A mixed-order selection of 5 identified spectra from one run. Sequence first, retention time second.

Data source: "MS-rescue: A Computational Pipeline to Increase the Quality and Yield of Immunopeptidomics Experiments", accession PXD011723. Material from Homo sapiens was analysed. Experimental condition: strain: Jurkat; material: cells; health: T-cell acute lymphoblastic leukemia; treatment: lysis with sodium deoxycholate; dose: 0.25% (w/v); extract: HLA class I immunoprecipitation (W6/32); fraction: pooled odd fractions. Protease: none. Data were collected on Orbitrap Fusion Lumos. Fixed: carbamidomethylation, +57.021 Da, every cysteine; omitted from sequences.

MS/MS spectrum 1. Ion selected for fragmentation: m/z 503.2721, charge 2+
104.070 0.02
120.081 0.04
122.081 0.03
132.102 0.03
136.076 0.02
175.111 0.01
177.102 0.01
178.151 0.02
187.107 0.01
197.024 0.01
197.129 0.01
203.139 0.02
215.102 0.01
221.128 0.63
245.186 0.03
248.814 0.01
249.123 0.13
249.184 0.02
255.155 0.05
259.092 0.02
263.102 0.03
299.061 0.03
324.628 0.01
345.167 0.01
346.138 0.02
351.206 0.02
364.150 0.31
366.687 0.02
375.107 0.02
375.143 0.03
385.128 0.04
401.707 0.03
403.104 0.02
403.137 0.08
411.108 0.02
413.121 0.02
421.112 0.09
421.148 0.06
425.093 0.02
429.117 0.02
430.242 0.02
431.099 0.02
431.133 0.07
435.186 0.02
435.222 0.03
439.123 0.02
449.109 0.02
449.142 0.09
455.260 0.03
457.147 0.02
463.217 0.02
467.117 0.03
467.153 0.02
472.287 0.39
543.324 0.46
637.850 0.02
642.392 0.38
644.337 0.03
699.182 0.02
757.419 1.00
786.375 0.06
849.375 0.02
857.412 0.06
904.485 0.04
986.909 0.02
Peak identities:
* 132.102 = y1
* 472.287 = y4
* 543.324 = y5
* 642.392 = y6
* 757.419 = y7
* 904.485 = y8
* 249.123 = b2
* 364.150 = b3
* 463.217 = b4
* 455.260 = y4-NH3
* 346.138 = b3-H2O
* 857.412 = b8-NH3
* 221.128 = a2
* 435.222 = a4
* 187.107 = internal DV-CO
* 215.102 = internal DV
* 263.102 = internal FD
* 120.081 = imm. F
Possible identities:
#1 TFDVAPSRL [almost certain, 99%]
Elution time: 58.4 minutes

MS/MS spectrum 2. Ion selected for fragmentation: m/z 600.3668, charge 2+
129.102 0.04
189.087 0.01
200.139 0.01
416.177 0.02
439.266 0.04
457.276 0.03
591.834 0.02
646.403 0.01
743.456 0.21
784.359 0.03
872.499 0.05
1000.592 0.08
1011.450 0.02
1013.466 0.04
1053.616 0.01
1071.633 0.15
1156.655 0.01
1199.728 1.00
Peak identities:
* 646.403 = y5
* 743.456 = y6
* 872.499 = y7
* 1000.592 = y8
* 1071.633 = y9
* 200.139 = b2
* 457.276 = b4
* 1053.616 = b9
* 129.102 = y1-H2O
* 439.266 = b4-H2O
* 1199.728 = parent
Possible identities:
#1 KAKEPPFVRK [almost certain, 99%]
Elution time: 24.7 minutes

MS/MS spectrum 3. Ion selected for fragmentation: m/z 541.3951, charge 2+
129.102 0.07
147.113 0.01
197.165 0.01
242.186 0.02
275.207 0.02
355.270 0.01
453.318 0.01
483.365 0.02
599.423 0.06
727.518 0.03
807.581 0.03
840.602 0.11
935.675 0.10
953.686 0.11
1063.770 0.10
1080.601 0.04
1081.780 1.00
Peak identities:
* 147.113 = y1
* 275.207 = y2
* 599.423 = y5
* 727.518 = y6
* 840.602 = y7
* 953.686 = y8
* 242.186 = b2
* 355.270 = b3
* 483.365 = b4
* 807.581 = b7
* 935.675 = b8
* 129.102 = y1-H2O
* 1081.780 = parent
* 453.318 = internal KPVK
Possible identities:
#1 KILKPVKKK [almost certain, 99%]
Elution time: 21.4 minutes

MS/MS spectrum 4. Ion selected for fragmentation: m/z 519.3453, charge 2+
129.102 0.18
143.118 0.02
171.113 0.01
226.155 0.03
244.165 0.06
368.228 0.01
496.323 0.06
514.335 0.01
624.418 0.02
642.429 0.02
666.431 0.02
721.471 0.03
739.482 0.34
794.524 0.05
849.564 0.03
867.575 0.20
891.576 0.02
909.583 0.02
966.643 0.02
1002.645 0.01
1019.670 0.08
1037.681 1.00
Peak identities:
* 244.165 = y2
* 514.335 = y5
* 642.429 = y6
* 739.482 = y7
* 867.575 = y8
* 966.643 = y9
* 171.113 = b2
* 666.431 = b7
* 794.524 = b8
* 891.576 = b9
* 129.102 = y1-H2O
* 226.155 = y2-H2O
* 143.118 = a2
* 1037.681 = parent
* 368.228 = internal PKAA
* 496.323 = internal PKAAK
Possible identities:
#1 AVKPKAAKPK [almost certain, 99%]
Elution time: 20.3 minutes

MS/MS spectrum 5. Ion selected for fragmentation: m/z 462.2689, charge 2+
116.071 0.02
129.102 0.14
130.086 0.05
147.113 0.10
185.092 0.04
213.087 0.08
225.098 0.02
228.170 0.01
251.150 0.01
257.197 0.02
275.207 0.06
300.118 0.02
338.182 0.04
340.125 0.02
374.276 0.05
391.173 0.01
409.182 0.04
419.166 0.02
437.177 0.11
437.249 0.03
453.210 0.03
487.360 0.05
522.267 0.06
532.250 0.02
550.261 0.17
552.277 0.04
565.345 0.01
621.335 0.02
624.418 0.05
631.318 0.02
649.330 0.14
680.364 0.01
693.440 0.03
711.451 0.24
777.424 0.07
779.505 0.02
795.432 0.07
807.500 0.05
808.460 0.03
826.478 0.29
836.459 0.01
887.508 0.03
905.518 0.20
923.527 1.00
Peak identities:
* 147.113 = y1
* 275.207 = y2
* 374.276 = y3
* 487.360 = y4
* 624.418 = y5
* 711.451 = y6
* 826.478 = y7
* 213.087 = b2
* 300.118 = b3
* 437.177 = b4
* 550.261 = b5
* 649.330 = b6
* 777.424 = b7
* 129.102 = y1-H2O
* 130.086 = y1-NH3
* 257.197 = y2-H2O
* 693.440 = y6-H2O
* 808.460 = y7-H2O
* 419.166 = b4-H2O
* 532.250 = b5-H2O
* 631.318 = b6-H2O
* 185.092 = a2
* 409.182 = a4
* 522.267 = a5
* 621.335 = a6
* 923.527 = parent
* 225.098 = internal SH
* 228.170 = internal VK
* 251.150 = internal HI
* 338.182 = internal SHI
* 340.125 = internal DSH
* 437.249 = internal SHIV
* 453.210 = internal DSHI
Possible identities:
#1 PDSHIVKK [almost certain, 99%]
Elution time: 21.6 minutes